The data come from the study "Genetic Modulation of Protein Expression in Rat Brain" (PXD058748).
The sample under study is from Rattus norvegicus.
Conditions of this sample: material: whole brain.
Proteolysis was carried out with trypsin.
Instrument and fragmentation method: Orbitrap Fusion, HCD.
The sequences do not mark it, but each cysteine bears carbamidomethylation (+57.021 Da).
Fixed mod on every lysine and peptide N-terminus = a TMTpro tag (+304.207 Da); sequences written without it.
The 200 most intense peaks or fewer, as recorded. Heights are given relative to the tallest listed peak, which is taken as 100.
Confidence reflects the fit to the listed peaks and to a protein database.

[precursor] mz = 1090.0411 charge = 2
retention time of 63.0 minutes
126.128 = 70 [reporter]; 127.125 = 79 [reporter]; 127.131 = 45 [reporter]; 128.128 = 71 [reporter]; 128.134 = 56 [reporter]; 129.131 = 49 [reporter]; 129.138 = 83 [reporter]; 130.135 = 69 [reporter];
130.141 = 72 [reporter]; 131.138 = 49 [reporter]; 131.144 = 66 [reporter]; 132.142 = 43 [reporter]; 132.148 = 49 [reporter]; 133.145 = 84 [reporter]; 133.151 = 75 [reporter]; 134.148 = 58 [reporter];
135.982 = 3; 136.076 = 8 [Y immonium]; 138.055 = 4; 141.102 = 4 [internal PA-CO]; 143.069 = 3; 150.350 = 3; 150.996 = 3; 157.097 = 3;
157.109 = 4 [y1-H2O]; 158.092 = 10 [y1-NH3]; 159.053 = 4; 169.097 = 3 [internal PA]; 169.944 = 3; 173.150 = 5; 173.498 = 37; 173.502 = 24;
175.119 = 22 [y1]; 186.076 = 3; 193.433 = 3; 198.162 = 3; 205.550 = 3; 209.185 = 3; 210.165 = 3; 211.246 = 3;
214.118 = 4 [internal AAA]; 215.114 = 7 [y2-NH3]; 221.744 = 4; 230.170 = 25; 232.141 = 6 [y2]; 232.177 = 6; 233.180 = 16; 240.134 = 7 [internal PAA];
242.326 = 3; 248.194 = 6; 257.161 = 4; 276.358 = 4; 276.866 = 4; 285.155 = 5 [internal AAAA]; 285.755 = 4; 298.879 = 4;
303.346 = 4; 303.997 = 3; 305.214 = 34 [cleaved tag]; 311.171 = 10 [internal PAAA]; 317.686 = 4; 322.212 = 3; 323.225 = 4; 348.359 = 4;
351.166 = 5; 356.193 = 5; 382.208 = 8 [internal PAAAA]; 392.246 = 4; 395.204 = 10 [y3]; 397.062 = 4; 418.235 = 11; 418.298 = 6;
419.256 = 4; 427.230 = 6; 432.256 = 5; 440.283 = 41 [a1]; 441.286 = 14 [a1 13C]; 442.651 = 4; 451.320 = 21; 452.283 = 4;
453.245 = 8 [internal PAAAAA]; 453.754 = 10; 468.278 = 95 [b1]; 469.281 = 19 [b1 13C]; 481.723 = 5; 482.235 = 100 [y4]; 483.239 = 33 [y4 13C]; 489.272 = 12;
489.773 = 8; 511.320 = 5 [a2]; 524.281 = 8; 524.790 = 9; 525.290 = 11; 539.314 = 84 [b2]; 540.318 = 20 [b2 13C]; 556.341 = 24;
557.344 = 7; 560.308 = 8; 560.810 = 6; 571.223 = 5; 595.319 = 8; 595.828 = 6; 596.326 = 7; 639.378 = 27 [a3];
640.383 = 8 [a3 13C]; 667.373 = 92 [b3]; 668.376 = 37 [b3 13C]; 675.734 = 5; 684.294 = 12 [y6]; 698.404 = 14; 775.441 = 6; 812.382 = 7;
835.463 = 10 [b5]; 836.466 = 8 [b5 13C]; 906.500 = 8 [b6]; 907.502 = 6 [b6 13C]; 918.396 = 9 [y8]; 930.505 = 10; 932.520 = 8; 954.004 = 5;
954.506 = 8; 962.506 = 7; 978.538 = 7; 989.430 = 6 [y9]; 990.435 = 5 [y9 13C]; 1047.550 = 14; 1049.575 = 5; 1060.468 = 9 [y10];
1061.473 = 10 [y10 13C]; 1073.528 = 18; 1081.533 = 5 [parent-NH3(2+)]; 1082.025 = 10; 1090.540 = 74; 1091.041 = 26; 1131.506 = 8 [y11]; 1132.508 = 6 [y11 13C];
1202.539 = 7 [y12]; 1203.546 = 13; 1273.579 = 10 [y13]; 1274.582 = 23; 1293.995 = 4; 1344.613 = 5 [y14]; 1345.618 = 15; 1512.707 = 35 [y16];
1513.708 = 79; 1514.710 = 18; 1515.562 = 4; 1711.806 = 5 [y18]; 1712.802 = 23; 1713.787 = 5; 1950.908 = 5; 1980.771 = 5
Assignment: YAQPAAAAAAAAYSDSYGR
Certainty: 0.99
Next best: none in contention
Modifications: only the fixed ones
Molecular formula: C90[13C]7H144N24[15N]2O31
Calculated mass: 2178.0666 Da
Intensity explained: 69%
Bond coverage: 15 of 18
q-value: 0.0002
Protein: RNA binding protein fox-1 homolog (Rbfox3, A6HL63)
Protein positions: 320-338
Stretches of unproven order: P4-A5, A12-Y13, S14-D15